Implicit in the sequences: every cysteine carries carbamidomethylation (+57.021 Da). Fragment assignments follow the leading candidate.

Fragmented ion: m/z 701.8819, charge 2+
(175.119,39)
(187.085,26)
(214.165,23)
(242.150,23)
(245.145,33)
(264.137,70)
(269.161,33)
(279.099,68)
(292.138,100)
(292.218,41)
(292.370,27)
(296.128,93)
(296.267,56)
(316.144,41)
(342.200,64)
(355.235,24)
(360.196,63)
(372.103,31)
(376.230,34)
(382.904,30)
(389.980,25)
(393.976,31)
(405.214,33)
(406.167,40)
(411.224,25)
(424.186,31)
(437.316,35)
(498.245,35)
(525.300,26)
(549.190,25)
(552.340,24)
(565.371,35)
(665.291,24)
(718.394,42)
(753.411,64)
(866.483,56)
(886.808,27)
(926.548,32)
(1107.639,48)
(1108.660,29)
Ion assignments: 296.13 y2 +YN; 424.19 y3 +Q; 342.20 b3 +IDL; 753.41 b7; 866.48 b8 +L; 1107.64 b10 +LQ; 279.10 y2-NH3; 406.17 y3-H2O; 411.22 b4-H2O; 355.24 internal LLQ; 405.21 internal LQY; 565.37 internal PLLLQ
Best match: IDLSNPLLLQYN 85%
Mods: none; Chemical formula: C64H103N15O20; Calculated monoisotopic mass: 1401.7504 Da; Mass error: -0.8 ppm; Source protein: Eukaryotic translation initiation factor 4E (PF3D7_0315100, O97266); Protein positions: 25-36; Cleavage: one end was not made by the enzyme

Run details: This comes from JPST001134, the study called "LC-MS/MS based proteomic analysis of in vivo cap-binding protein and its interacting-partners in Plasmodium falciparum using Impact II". Sample species: Plasmodium falciparum 3D7. Experimental condition: strain: 3D7. Digestion: trypsin. Instrument of acquisition: impact II.